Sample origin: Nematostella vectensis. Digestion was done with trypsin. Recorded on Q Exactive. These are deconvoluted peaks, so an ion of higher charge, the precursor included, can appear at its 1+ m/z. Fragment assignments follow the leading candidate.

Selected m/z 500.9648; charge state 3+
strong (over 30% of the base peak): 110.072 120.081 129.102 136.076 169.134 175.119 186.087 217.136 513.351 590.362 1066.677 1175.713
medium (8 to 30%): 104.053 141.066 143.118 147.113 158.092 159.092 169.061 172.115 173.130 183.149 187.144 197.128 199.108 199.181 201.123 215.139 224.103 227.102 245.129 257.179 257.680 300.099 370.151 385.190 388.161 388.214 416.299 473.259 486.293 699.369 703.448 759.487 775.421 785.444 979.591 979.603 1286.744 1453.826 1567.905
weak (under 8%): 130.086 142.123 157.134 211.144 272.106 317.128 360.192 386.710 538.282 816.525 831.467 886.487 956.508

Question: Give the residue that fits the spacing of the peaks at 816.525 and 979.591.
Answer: The separation is 163.066, consistent with tyrosine (Y) at residue mass 163.063.

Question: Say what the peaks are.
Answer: 175.119 -> y1, 416.299 -> y3, 590.362 -> y5, 703.448 -> y6, 816.525 -> y7, 979.591 -> y8, 1175.713 -> y10, 197.128 -> b2, 158.092 -> y1-NH3, 1286.744 -> y11-H2O, 169.134 -> a2, 360.192 -> internal-PVY, 699.369 -> internal-PEPVYL, 136.076 -> imm(Y)

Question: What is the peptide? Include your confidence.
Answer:
1. VPEPVYLISSLKR, confident

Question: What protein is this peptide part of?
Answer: Gelsolin-like domain-containing protein (NEMVEDRAFT_v1g192951, A7SS67), residues 207 to 219.

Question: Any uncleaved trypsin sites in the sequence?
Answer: 1 found, after K12.